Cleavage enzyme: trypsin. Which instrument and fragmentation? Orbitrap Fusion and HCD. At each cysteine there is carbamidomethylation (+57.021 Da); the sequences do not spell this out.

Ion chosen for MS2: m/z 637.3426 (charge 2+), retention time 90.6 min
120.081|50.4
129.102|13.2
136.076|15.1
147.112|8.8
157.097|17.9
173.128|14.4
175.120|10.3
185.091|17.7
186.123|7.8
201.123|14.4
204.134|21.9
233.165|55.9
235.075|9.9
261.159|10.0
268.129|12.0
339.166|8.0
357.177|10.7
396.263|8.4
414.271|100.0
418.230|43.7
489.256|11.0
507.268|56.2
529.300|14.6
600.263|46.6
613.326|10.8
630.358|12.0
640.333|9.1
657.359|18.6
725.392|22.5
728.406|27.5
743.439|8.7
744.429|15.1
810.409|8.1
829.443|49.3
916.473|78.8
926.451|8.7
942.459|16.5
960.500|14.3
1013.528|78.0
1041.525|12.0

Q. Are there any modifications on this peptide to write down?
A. No, none.

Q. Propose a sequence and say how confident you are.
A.
#1 LFPSTAQDPLGK: 99%

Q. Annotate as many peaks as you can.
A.
ion	m/z
y4	414.271
y9	916.473
y10	1013.528
y10²⁺	507.268
a2	233.165
imm(F)	120.081
y8	829.443
int. PSTAQD	600.263
y2	204.134
y6	657.359
int. PS-CO	157.097
int. PS	185.091
y5	529.300
y1-H2O	129.102
int. PSTA	357.177
b2	261.159
y6-NH3	640.333
y1	147.112
y4-H2O	396.263
y2-H2O	186.123

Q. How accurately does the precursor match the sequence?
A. From the calculated m/z, 637.3430, an error of -0.6 ppm follows.

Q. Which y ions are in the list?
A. y1, y2, y4, y5, y6, y8, y9 and y10.

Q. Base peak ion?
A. The signal at m/z 414.271 is annotated y4: the last 4 residues (PLGK), charge 1+.